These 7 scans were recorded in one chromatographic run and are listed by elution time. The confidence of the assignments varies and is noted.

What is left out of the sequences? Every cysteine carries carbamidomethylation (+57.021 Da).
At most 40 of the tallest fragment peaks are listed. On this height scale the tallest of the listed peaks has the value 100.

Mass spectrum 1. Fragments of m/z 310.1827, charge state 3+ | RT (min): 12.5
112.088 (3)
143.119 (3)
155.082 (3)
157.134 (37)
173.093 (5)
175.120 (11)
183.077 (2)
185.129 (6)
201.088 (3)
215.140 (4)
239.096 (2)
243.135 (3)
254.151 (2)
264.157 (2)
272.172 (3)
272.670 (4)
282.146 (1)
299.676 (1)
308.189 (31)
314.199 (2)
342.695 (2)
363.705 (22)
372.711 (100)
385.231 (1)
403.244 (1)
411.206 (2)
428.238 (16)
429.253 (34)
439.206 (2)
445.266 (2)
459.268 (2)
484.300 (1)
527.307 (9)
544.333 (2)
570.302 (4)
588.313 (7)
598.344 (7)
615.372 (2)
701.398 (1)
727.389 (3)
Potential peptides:
#1 ALEAVNRR (99%)
Molecular formula: C38H69N15O12 | Mass error: +1.4 ppm | Organism: Homo sapiens
Peaks accounted for: 112.09 = imm R-NH3, 157.13 = a2, 173.09 = internal EA-CO, 175.12 = y1, 183.08 = internal EA-H2O, 185.13 = b2, 201.09 = internal EA, 215.14 = internal LE-CO, 243.14 = internal LE, 264.16 = y4-NH3^2+, 272.67 = y4^2+, 299.68 = y5-NH3^2+, 308.19 = y5^2+, 363.71 = y6-H2O^2+, 372.71 = y6^2+, 428.24 = y3-NH3, 429.25 = y7^2+, 445.27 = y3, 527.31 = y4-NH3, 544.33 = y4, 598.34 = y5-NH3, 615.37 = y5, 727.39 = y6-NH3

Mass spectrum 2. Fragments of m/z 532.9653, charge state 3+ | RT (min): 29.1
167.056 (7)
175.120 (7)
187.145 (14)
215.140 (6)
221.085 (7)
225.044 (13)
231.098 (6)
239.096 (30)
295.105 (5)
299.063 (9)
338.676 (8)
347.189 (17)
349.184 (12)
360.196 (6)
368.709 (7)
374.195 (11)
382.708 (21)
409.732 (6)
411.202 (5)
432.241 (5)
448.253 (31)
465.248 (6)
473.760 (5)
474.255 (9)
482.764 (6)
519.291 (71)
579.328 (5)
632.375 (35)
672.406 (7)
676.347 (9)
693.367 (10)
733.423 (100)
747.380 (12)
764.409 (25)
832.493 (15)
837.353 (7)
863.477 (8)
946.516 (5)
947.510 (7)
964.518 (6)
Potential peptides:
#1 (ac)-SPKPQNAVTIAVSSR (99%)
Molecular formula: C68H117N21O23 | Mass error: +6.8 ppm | Organism: Homo sapiens
Peaks accounted for: 175.12 = y1, 187.15 = internal TI-CO, 215.14 = internal TI, 338.68 = b6-H2O^2+, 349.18 = y3, 374.20 = b7-H2O^2+, 411.20 = internal PQNA, 448.25 = y4, 474.26 = b9-H2O^2+, 519.29 = y5, 632.38 = y6, 676.35 = b6-H2O, 733.42 = y7, 747.38 = b7-H2O, 832.49 = y8

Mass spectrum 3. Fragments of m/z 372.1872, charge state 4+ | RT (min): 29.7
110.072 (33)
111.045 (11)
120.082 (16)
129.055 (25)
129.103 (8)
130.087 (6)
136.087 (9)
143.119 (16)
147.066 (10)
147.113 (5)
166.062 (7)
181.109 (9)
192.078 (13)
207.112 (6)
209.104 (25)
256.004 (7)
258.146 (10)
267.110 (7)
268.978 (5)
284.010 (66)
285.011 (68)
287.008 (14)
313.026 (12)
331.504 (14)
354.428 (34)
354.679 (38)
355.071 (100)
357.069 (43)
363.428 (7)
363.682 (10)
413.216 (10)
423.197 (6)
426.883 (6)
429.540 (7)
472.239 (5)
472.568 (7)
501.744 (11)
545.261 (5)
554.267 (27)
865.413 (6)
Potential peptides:
#1 AHGLDRFFEHEK (99%)
Molecular formula: C67H96N20O19 | Mass error: +2.4 ppm | Organism: Homo sapiens
Peaks accounted for: 110.07 = imm H, 120.08 = imm F, 129.10 = y1-H2O, 130.09 = y1-NH3, 147.11 = y1, 181.11 = a2, 207.11 = y3^2+, 209.10 = b2, 258.15 = y2-H2O, 331.50 = y7^3+, 354.43 = y11^4+, 354.68 = y11^4+ isotope, 413.22 = y3, 423.20 = internal HGLD, 472.24 = y11^3+, 545.26 = y8-H2O^2+, 554.27 = y8^2+

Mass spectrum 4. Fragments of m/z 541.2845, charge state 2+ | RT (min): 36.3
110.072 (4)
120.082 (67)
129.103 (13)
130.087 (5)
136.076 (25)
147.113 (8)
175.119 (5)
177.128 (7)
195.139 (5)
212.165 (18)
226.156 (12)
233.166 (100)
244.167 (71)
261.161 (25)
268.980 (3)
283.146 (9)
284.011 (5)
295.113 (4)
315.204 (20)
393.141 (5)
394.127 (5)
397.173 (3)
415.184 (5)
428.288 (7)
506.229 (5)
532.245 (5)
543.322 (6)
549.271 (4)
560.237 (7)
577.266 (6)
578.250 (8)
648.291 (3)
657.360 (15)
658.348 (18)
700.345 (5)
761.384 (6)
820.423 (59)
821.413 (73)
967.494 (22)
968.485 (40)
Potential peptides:
#1 IFYDN(deam)LAPK (99%)
Molecular formula: C52H76N10O15 | Mass error: +4.9 ppm | Organism: Homo sapiens
Peaks accounted for: 120.08 = imm F, 129.10 = y1-H2O, 130.09 = y1-NH3, 136.08 = imm Y, 147.11 = y1, 226.16 = y2-H2O, 233.17 = a2, 244.17 = y2, 261.16 = b2, 315.20 = y3, 394.13 = internal YDN(deam), 415.18 = internal DN(deam)LA, 428.29 = y4, 543.32 = y5, 658.35 = y6, 821.41 = y7, 968.49 = y8

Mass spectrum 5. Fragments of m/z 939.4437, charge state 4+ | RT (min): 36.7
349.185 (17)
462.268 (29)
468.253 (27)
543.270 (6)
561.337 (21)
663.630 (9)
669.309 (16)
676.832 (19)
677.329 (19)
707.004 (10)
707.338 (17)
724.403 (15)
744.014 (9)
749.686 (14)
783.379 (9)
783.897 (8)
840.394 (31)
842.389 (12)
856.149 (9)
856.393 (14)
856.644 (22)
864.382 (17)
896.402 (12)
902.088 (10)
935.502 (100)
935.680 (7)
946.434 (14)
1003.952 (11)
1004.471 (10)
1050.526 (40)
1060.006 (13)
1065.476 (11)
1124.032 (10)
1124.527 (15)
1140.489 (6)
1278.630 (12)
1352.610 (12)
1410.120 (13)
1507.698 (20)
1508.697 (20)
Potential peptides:
#1 HGGYKPSDEHKTDLNPDNLQGGDDLDPNYVLSSR with an M+1 precursor (90%)
Molecular formula: C159H241N47O59 | Organism: Homo sapiens
Peaks accounted for: 349.19 = y3, 462.27 = y4, 468.25 = y8^2+, 543.27 = b5, 561.34 = y5, 669.31 = b12^2+, 707.00 = b19^3+, 707.34 = b19^3+ isotope, 724.40 = y6, 749.69 = b20^3+, 783.38 = b14^2+, 840.39 = b15^2+, 842.39 = b8, 864.38 = b24^3+, 902.09 = b25^3+, 935.50 = y8, 946.43 = b17^2+, 1050.53 = y9, 1060.01 = b19^2+, 1124.03 = b20^2+, 1124.53 = b20^2+ isotope, 1278.63 = y11, 1352.61 = b25^2+, 1410.12 = b26^2+, 1507.70 = y14, 1508.70 = y14 isotope

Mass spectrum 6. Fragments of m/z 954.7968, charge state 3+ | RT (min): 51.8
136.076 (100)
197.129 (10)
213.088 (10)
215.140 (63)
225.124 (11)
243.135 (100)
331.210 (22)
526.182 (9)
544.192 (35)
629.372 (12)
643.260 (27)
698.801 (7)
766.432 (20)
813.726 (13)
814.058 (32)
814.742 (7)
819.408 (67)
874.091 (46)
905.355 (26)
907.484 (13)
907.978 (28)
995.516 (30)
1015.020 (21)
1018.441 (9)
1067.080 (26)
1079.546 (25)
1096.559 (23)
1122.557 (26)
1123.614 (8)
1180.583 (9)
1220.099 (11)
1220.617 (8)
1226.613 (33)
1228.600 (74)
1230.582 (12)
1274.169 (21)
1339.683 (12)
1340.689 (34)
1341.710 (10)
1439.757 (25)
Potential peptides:
#1 ELYPDSEDVFDIVLMTNN(deam)HAQVGVR (50%)
#2 ELYPDSEDVFDIVLMTN(deam)NHAQVGVR (45%)
Organism: Homo sapiens
Peaks accounted for, taking the likeliest candidate: 136.08 = imm Y, 213.09 = internal PD, 215.14 = a2, 225.12 = b2-H2O, 243.14 = b2, 331.21 = y3, 544.19 = internal PDSED, 629.37 = y6, 643.26 = internal PDSEDV, 766.43 = y7, 874.09 = y23^3+, 907.98 = y16^2+, 995.52 = y9, 1015.02 = y18^2+, 1079.55 = y19^2+, 1096.56 = y10, 1180.58 = y21^2+, 1220.10 = y22-H2O^2+, 1340.69 = y12, 1439.76 = y13

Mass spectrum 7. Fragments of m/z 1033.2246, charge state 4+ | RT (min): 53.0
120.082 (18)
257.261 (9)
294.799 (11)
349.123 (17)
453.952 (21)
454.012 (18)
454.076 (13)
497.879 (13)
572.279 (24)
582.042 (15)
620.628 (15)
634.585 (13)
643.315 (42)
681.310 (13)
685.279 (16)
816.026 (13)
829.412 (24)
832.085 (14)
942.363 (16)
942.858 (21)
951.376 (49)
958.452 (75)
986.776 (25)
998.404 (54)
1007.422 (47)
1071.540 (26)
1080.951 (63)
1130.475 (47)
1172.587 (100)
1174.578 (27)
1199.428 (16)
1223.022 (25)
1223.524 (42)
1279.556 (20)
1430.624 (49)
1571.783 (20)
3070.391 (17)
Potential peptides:
#1 DQGSRHDSEQDNSDNNTIFVQGLGENVTIESVADYFK with an M+1 precursor (85%)
Molecular formula: C173H262N50O68 | Organism: Homo sapiens
Peaks accounted for: 120.08 = imm F, 572.28 = y4, 643.32 = y5, 681.31 = b6, 685.28 = b12^2+, 829.41 = y7, 942.36 = b17-NH3^2+, 942.86 = b17-NH3^2+ isotope, 958.45 = y8, 998.40 = b18-H2O^2+, 1007.42 = b18^2+, 1071.54 = y9, 1080.95 = b19^2+, 1130.48 = b20^2+, 1172.59 = y10, 1223.02 = b22^2+, 1223.52 = b22^2+ isotope, 1279.56 = b23^2+, 1571.78 = y14

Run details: The sample analysed here came from Homo sapiens. Protease for the digest: trypsin. Method used for fragmentation: HCD.